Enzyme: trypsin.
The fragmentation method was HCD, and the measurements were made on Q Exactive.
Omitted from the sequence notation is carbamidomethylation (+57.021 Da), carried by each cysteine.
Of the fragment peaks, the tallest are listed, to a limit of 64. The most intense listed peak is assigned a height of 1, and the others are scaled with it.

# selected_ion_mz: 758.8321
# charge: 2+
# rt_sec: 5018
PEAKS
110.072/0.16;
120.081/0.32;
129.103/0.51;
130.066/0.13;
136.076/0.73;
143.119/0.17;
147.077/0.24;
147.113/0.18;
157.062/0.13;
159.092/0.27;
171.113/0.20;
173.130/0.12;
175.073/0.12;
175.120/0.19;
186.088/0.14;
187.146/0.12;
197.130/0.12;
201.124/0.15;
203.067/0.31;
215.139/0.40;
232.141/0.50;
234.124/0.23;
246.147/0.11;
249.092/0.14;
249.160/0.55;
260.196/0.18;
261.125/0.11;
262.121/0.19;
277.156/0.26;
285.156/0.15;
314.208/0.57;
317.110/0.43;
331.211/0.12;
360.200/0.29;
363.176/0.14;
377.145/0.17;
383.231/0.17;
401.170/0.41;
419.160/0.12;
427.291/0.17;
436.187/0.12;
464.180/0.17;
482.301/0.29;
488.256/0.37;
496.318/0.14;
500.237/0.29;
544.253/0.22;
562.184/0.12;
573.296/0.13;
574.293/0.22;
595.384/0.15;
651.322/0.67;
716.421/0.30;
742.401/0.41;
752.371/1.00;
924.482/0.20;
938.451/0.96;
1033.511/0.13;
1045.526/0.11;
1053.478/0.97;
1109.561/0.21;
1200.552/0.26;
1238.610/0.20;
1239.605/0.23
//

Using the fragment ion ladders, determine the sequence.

With a charge of 2+, the precursor at m/z 758.8321 amounts to 1515.650 Da as a neutral molecule.

y ladder as read from the C-terminus, with water plus a proton (19.018) as the base:
y1 175.120: +156.102 = R
y2 232.141: +57.021 = G
y3 360.200: +128.059 = Q
y4 488.256: +128.056 = Q
y5 651.322: +163.066 = Y
y6 752.371: +101.049 = T
y7 938.451: +186.080 = W
y8 1053.478: +115.027 = D
y9 1200.552: +147.074 = F
End of the y ladder to MH+: 316.10 = an open gap

Starting from a proton (1.007), the b series reads from the N-terminus:
b2 203.067: +202.060 = maybe A + M, or D + S; order not shown
b3 317.110: +114.043 = N
b4 464.180: +147.070 = F

These singly charged ions give only part of the sequence: [gap 202.060]NFDWTYQQGR.

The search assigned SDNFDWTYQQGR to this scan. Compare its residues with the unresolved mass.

Gap 202.060 -> SD (202.059)
The whole peptide comes to 1515.638 Da, against 1515.650 measured.

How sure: 99%
Matched peaks: 175.12 [y1] | 232.14 [y2] | 360.20 [y3] | 488.26 [y4] | 651.32 [y5] | 752.37 [y6] | 938.45 [y7] | 1053.48 [y8] | 1200.55 [y9] | 203.07 [b2] | 317.11 [b3] | 464.18 [b4] | 562.18 [b5-17] | 175.07 [a2] | 436.19 [a4] | 186.09 [QG internal] | 234.12 [NF-28 internal] | 262.12 [NF internal] | 377.15 [DNF internal] | 120.08 [Imm-F] | 136.08 [Imm-Y] | 159.09 [Imm-W]